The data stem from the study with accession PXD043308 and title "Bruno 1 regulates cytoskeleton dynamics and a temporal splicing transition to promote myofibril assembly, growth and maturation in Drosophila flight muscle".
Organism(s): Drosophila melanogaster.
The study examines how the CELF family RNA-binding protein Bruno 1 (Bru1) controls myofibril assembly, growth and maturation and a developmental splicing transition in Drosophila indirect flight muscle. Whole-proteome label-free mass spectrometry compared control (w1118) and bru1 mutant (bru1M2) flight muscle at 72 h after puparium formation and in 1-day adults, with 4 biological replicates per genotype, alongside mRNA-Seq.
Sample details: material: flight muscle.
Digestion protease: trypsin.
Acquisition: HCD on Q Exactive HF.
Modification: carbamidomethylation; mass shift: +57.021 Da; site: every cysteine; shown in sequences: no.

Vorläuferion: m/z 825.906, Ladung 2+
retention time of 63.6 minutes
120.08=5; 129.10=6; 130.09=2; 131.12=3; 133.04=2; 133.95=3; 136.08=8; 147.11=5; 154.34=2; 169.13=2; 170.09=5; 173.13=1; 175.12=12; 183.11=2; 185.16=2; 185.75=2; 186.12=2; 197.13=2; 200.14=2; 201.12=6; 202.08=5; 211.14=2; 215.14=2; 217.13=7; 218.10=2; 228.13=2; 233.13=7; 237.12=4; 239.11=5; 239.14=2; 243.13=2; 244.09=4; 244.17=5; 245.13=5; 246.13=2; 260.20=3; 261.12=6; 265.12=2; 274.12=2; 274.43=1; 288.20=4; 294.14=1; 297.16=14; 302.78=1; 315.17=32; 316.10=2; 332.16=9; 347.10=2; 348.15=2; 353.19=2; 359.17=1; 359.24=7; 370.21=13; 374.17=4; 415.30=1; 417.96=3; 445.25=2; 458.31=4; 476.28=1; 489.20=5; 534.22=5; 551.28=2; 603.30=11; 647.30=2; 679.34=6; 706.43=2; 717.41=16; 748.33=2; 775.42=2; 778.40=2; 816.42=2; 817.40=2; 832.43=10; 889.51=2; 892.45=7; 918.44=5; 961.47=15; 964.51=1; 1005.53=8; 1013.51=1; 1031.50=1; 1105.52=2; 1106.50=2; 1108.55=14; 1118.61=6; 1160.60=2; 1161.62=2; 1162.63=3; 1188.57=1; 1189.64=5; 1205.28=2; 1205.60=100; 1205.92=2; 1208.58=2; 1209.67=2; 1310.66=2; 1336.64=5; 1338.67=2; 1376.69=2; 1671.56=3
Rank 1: LSNMPFEDCVVALR - 0.99
Modified residues: only the fixed ones
Elemental formula: C71H115N19O22S2
Calculated monoisotopic mass: 1649.7905 Da
Explained intensity: 56%
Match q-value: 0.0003
Peak assignments: 175.12 (y1), 288.20 (y2), 359.24 (y3), 458.31 (y4), 717.41 (y6), 832.43 (y7), 961.47 (y8), 1108.55 (y9), 1205.60 (y10), 603.30 (y10^2+), 1336.64 (y11), 201.12 (b2), 315.17 (b3), 1188.57 (y10-17), 183.11 (b2-18), 297.16 (b3-18), 173.13 (a2), 202.08 (internal SN), 217.13 (internal PF-28), 245.13 (internal PF), 374.17 (internal PFE), 489.20 (internal PFED), 120.08 (F immonium), 133.04 (C(cam) immonium)